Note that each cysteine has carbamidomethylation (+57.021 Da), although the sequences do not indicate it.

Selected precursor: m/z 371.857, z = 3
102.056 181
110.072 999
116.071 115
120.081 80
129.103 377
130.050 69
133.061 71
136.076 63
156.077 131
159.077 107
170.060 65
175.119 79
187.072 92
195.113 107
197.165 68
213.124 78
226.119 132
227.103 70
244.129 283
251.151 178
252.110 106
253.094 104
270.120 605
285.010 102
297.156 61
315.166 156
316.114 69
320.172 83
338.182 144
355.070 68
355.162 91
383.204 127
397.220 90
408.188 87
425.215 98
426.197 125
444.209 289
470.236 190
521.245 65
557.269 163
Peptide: KDAELSSLHN
Confidence: 0.99
Other possibilities: none found
Mods: none | Chemical formula: C46H76N14O18 | Backbone bonds with an ion: 8 of 9 | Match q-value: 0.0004 | Observed mass: 1112.549 Da
Assignments:
* 133.061 = y1
* 270.120 = y2
* 383.204 = y3
* 470.236 = y4
* 557.269 = y5
* 244.129 = b2
* 315.166 = b3
* 444.209 = b4
* 252.110 = y2-H2O
* 253.094 = y2-NH3
* 226.119 = b2-H2O
* 227.103 = b2-NH3
* 297.156 = b3-H2O
* 426.197 = b4-H2O
* 159.077 = internal DA-CO
* 187.072 = internal DA
* 251.151 = internal LH
* 316.114 = internal DAE
* 320.172 = internal SLH-H2O
* 338.182 = internal SLH
* 425.215 = internal SSLH
* 102.056 = imm. E
* 110.072 = imm. H

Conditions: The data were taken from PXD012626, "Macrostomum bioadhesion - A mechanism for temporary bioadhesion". The sample originates from Macrostomum lignano. Peptides were generated by digestion with Lys-N. Instrument: Q Exactive, HCD.